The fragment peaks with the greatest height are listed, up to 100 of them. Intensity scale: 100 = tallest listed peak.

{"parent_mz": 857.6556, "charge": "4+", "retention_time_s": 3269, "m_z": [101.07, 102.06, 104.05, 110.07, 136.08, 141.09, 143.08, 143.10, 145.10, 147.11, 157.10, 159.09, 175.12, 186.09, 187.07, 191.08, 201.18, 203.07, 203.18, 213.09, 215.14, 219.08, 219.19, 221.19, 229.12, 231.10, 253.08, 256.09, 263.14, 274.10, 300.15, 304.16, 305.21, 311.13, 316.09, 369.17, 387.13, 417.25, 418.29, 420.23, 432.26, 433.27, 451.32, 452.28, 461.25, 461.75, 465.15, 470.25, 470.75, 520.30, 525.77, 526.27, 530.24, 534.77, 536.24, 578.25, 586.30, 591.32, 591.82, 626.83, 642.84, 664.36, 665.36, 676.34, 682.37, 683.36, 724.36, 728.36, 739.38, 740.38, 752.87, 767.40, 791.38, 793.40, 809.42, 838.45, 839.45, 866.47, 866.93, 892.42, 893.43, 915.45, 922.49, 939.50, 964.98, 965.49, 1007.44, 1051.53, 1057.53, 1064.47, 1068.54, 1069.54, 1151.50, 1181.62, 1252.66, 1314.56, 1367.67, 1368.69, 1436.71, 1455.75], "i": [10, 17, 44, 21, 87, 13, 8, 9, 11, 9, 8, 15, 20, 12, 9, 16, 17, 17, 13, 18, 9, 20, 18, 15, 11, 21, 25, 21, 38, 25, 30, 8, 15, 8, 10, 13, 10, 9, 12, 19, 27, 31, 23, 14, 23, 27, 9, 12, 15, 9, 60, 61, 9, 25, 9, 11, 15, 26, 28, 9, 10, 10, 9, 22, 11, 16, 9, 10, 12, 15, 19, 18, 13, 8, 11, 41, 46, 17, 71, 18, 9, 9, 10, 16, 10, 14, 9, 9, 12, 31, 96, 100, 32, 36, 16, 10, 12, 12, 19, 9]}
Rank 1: (itraq8)-FWEVISDEHGIDPVGQYSGDTDMQLER
Chance of being right: 99%
Alternative assignments: none found
Mods: an iTRAQ 8-plex tag on the N-terminus; Elemental formula: C143[13C]7H223N38[15N]O51S; Theoretical neutral mass: 3426.5981 Da; Mass error: -1.4 ppm; Matched intensity: 32%; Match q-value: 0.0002; Residues the ladder does not order: W2-E3, I5-D7, E8-H9, G15-Q16, M23-Q24
Ion assignments:
| m/z | ion |
|---|---|
| 101.07 | Q immonium |
| 102.06 | E immonium |
| 104.05 | M immonium |
| 110.07 | H immonium |
| 136.08 | Y immonium |
| 159.09 | W immonium |
| 175.12 | y1 |
| 256.09 | int(GDT-H2O) |
| 274.10 | int(GDT) |
| 304.16 | y2 |
| 369.17 | int(DPVG) |
| 417.25 | y3 |
| 452.28 | b1 |
| 676.34 | y5 |
| 724.36 | b9^2 |
| 752.87 | b10^2 |
| 767.40 | b3 |
| 791.38 | y6 |
| 809.42 | b11^2 |
| 866.47 | b4 |
| 866.93 | b12^2 |
| 892.42 | y7 |
| 915.45 | b13^2 |
| 964.98 | b14^2 |
| 1007.44 | y8 |
| 1057.53 | b16^2 |
| 1064.47 | y9 |
| 1151.50 | y10 |
| 1181.62 | b7 |
| 1314.56 | y11 |

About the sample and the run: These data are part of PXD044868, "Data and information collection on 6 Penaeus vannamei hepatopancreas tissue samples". Organism of origin: Penaeus vannamei. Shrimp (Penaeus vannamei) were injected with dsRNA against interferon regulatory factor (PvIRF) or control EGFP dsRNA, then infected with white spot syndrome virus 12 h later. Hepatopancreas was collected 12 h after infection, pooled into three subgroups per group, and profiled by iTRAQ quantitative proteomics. Sample conditions: material: hepatopancreas; treatment: white spot syndrome virus infection; time: 12 h post infection. Proteins were digested with trypsin. The experiment used Q Exactive HF as its mass spectrometer.